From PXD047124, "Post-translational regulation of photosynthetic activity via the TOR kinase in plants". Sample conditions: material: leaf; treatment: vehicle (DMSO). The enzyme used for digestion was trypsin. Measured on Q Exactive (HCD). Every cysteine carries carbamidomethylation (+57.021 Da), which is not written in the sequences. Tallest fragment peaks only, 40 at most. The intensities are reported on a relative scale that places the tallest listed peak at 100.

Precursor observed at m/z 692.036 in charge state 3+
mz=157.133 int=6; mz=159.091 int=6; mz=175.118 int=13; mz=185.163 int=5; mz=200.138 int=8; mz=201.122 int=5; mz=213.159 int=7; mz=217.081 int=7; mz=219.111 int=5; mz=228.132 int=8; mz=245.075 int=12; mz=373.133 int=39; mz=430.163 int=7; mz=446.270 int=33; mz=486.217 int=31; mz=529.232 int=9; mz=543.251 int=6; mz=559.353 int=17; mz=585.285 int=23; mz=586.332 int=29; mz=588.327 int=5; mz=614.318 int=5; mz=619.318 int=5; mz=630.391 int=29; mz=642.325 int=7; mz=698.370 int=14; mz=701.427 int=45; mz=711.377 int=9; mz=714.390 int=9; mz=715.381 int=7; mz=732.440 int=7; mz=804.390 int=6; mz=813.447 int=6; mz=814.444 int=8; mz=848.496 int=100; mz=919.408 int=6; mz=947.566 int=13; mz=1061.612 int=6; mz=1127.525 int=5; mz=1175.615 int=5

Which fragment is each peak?
175.118 → y1
446.270 → y4
559.353 → y5
630.391 → y6
701.427 → y7
848.496 → y8
947.566 → y9
1061.612 → y10
588.327 → y11++
245.075 → b2
373.133 → b3
486.217 → b4
585.285 → b5
698.370 → b6
1127.525 → b10
217.081 → a2
185.163 → internal-LV-CO
201.122 → internal-IS
213.159 → internal-LV
219.111 → internal-FA
430.163 → internal-SNNN

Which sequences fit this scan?
DEQLVISNNNVFAALGTLR, 99%

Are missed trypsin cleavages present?
The peptide contains none.

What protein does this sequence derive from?
Eukaryotic translation initiation factor 3 subunit J-A-like (LOC104231997, A0A1U7X149, Nicotiana sylvestris), residues 9 to 27 (shared; other genes: 1).